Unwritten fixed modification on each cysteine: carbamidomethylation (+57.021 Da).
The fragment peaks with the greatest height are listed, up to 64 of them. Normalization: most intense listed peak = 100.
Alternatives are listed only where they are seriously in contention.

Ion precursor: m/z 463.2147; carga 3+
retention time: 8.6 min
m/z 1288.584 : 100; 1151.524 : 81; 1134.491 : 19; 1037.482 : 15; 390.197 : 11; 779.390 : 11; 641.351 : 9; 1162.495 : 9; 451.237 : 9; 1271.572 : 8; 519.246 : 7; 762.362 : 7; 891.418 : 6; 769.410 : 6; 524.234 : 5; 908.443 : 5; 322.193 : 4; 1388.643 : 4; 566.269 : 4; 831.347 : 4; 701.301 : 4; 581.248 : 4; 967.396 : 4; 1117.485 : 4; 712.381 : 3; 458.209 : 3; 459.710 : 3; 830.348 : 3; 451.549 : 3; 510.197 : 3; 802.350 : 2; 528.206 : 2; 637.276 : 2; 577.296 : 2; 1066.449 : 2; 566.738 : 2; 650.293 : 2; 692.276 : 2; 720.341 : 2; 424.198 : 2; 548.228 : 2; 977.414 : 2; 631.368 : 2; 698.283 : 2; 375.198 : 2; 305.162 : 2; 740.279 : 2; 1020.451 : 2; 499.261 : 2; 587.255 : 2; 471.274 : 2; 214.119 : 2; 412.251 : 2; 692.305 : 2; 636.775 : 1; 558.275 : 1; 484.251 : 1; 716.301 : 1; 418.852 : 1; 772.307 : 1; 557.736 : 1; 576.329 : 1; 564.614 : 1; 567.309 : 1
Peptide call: VHNEEGRDEFR - 99%
Precursor mass error: -3.9 ppm; Cleavages seen: 8 of 10; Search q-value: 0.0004; Cleavage: one end was not made by the enzyme
Peaks accounted for: 305.162 = y(2)-NH3, 322.193 = y(2), 390.197 = y(6)++, 451.237 = y(3), 458.209 = internal EGRD, 510.197 = internal HNEE, 519.246 = y(8)++, 566.269 = y(4), 762.362 = y(6)-NH3, 779.390 = y(6), 891.418 = y(7)-NH3, 908.443 = y(7), 1020.451 = y(8)-NH3, 1037.482 = y(8), 1066.449 = b(9), 1134.491 = y(9)-NH3, 1151.524 = y(9), 1271.572 = y(10)-NH3, 1288.584 = y(10)

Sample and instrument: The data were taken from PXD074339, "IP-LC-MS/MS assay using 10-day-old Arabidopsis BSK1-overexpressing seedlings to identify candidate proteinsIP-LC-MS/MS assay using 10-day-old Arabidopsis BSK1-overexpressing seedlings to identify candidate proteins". This sample is of Arabidopsis thaliana origin. Conditions of this sample: material: seedlings; time: 10 days; extract: anti-GFP immunoprecipitation. Protease used: trypsin. These are CID spectra acquired on timsTOF Pro.